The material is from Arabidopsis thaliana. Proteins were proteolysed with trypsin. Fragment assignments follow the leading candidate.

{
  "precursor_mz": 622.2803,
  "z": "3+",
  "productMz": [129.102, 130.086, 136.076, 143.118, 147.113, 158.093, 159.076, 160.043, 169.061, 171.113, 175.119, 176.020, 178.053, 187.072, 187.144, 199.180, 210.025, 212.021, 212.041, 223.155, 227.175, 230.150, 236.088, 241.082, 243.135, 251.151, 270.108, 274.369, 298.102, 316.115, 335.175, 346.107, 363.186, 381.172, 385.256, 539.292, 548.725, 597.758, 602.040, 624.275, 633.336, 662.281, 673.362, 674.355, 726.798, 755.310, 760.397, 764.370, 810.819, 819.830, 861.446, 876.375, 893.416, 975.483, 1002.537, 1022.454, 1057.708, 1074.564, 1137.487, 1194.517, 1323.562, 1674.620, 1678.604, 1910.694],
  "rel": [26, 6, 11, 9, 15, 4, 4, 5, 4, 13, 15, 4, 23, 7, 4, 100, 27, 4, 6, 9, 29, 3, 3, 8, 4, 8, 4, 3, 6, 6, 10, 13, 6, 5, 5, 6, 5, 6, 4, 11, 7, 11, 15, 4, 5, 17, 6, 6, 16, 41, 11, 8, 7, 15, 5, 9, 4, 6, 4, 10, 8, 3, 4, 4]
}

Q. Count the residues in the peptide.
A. Number of residues: 16.

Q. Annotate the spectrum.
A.
147.11 y1 +K
363.19 y3 +SE
633.34 y5 +NR
764.37 y6 +M
893.42 y7 +E
1022.45 y8 +E
1137.49 y9 +D
1194.52 y10 +G
597.76 y10^2
1323.56 y11 +E
662.28 y11^2
726.80 y12^2 +E
755.31 y13^2 +G
819.83 y14^2 +E
876.38 y15^2 +I
227.18 b2 +LI
129.10 y1-18
130.09 y1-17
810.82 y14-18^2
199.18 a2
159.08 int EG-28
169.06 int EG-18
187.07 int EG
243.14 int IE
298.10 int EGE-18
316.12 int EGE

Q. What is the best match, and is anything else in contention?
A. LIEGEEGDEEMNRSEK
Probability: 99%

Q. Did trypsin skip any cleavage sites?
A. 1, after R13.

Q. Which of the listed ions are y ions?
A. y1, y3, y5, y6, y7, y8, y9, y10, y11, y12, y13, y14 and y15.